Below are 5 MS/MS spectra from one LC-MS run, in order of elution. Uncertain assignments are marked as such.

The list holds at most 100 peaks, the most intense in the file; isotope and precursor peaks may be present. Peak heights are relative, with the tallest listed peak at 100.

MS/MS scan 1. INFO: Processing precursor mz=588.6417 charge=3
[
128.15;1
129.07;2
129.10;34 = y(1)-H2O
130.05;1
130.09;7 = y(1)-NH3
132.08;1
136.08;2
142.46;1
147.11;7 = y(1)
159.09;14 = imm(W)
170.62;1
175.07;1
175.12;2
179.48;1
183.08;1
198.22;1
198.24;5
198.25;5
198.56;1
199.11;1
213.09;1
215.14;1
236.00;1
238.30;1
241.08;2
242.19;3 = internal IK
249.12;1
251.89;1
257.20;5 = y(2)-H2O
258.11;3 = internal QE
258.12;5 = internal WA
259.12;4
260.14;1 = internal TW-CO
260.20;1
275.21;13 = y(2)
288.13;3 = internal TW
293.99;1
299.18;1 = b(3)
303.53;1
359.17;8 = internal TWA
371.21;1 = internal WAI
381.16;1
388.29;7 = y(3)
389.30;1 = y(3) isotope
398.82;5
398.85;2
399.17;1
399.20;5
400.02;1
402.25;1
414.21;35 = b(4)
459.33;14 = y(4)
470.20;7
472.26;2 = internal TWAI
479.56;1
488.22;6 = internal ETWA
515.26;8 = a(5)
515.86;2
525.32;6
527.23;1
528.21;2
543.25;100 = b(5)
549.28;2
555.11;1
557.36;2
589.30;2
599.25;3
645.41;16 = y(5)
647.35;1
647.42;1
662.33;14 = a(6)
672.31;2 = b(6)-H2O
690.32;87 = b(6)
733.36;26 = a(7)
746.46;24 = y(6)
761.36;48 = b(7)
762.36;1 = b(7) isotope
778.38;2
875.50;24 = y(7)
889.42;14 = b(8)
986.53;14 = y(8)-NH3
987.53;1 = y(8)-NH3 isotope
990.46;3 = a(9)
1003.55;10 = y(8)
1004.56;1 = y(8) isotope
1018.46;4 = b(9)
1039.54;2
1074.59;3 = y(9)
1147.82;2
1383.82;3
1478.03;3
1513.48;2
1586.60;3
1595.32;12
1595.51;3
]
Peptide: RAADEFAQETWAIKK
Confidence: confident
Runners-up: n/a

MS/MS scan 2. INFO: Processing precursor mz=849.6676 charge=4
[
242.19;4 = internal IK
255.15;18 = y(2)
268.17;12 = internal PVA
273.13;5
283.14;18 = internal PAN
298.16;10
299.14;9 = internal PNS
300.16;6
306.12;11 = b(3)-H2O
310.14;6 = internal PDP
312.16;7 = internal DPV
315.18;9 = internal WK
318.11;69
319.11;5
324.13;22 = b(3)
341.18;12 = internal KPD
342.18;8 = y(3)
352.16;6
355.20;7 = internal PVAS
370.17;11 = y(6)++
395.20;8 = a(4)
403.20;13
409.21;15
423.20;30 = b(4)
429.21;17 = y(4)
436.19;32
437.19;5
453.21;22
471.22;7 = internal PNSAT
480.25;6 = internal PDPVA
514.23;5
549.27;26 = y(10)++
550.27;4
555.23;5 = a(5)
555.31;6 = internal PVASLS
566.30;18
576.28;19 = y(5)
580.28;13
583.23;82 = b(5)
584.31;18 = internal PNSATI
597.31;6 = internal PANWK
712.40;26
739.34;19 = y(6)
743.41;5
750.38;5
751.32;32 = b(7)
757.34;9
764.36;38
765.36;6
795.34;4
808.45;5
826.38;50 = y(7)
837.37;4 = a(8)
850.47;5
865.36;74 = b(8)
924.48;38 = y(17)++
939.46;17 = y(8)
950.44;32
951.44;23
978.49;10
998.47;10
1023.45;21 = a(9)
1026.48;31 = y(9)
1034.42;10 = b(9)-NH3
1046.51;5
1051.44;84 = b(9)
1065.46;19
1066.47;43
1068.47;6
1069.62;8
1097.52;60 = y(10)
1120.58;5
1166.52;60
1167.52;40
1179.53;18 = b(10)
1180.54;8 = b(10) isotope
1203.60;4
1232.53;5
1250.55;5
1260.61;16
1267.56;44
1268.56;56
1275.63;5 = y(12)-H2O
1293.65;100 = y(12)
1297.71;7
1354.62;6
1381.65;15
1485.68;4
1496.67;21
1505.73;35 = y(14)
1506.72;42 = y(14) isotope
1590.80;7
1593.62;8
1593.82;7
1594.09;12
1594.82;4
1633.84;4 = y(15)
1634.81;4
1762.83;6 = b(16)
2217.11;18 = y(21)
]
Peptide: HGEVC(+57.02)PANWKPNSATIKPDPVASLSYFSSVH
Confidence: confident
Runners-up: n/a
Another precursor seems to contribute: KVGDPFVSDTIQGPQIDNVQFDK [z=3] - y(3) 409.21, b(7) 743.41, y(6) 750.38, y(8) 978.49, b(10) 1046.51, y(10) 1203.60

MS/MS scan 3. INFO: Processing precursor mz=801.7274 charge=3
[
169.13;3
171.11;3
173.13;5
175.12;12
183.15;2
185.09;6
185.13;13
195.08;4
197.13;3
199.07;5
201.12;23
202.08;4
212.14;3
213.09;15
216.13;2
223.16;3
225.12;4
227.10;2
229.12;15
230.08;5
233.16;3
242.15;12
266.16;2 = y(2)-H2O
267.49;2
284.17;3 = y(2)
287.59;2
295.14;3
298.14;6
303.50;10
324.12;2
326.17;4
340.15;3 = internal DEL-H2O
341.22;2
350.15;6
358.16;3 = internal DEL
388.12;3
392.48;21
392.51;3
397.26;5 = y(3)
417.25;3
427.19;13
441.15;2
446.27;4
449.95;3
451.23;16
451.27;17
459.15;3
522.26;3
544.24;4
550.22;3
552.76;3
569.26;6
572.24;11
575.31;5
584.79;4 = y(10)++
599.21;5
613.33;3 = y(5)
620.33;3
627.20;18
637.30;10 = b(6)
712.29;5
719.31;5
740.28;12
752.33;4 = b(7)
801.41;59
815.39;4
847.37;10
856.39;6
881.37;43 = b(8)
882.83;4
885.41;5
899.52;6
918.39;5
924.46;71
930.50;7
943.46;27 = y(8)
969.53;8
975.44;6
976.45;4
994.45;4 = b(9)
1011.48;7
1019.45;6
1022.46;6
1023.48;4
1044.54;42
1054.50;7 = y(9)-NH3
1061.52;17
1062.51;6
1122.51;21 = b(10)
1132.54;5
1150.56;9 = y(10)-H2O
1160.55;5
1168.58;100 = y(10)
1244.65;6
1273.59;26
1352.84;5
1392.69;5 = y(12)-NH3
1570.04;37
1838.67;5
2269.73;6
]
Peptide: FPAGTYDELQIPQGSWSELHK
Confidence: confident
Runners-up: n/a
Another precursor seems to contribute: DSDGDHIPDHIDTDDDNDGIPDLQDPDHPNFDYLR [z=5] - y(1) 175.12, y(3) 451.27, b(6) 627.20, b(7) 740.28, y(7) 924.46, y(8) 1061.52, y(10) 1273.59

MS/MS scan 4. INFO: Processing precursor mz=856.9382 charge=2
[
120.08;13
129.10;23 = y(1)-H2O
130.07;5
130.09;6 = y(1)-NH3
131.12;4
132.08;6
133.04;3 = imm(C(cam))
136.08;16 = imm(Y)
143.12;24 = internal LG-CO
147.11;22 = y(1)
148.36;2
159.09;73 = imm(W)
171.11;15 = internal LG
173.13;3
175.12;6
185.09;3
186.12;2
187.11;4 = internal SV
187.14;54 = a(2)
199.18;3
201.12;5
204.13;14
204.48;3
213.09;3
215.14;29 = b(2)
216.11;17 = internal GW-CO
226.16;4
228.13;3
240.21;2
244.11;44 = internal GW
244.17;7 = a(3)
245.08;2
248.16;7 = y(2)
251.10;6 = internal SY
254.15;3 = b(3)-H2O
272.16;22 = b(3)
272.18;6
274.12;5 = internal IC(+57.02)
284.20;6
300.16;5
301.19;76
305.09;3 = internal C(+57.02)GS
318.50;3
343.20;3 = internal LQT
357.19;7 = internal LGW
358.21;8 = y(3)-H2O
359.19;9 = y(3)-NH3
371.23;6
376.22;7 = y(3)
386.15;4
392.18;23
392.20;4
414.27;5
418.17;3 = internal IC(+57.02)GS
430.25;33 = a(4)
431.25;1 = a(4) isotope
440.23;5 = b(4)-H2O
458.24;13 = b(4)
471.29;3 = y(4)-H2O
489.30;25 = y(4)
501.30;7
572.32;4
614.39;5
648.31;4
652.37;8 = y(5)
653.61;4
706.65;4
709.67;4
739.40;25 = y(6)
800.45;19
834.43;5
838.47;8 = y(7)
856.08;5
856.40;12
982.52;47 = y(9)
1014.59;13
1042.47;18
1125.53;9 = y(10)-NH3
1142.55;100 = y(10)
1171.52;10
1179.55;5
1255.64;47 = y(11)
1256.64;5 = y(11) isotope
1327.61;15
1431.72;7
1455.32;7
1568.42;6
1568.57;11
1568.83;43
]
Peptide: TLGWIC(+57.02)GSVSYLQTK
Confidence: confident
Runners-up: n/a
Another precursor seems to contribute: NSWGVEWGEQGYFR [z=2] - y(1) 175.12, y(7) 856.40, y(8) 1042.47, y(9) 1171.52, y(11) 1327.61

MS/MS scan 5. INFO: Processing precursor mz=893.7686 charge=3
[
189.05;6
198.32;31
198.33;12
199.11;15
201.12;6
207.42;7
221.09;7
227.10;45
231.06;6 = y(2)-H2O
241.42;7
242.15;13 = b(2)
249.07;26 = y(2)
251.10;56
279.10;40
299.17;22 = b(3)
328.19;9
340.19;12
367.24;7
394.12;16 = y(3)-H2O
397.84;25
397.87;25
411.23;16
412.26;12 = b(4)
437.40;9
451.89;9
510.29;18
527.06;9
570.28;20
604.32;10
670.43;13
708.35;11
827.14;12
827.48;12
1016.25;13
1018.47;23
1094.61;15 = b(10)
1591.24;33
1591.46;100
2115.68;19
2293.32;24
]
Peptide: QLGLPTLEELGYDTPELAVIDYDD
Confidence: possible
Runners-up: n/a

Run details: Organism: Schistosoma mansoni. Digest: trypsin.